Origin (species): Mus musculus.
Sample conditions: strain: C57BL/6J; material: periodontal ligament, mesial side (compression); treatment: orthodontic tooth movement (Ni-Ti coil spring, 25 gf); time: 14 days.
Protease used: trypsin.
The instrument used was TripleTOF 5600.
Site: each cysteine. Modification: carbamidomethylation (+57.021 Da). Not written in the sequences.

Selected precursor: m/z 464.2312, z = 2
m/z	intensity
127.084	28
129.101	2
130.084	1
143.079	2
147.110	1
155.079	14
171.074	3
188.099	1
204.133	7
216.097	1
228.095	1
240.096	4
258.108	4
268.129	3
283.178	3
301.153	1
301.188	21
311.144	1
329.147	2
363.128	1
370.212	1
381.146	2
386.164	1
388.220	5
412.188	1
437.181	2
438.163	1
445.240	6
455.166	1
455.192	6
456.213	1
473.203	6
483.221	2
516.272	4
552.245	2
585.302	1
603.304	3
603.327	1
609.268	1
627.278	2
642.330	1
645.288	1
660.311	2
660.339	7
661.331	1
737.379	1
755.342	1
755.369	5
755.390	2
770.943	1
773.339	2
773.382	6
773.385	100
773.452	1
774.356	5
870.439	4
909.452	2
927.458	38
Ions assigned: 147.110: y1; 204.133: y2; 301.188: y3; 773.382: y8; 870.439: y9; 155.079: b2; 627.278: b7; 130.084: y1-NH3; 283.178: y3-H2O; 755.369: y8-H2O; 609.268: b7-H2O; 127.084: a2; 927.458: p; 240.096: int. EGA-H2O; 258.108: int. EGA
Proposed peptide: GPSEGAQPGK
Probability: 98%
Modified residues: none
Formula: C38H62N12O15
Calculated mass: 926.4458 Da
Mass error: +2.2 ppm
Explained intensity: 42%
Backbone bonds with an ion: 5 of 9
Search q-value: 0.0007
Organism: Mus musculus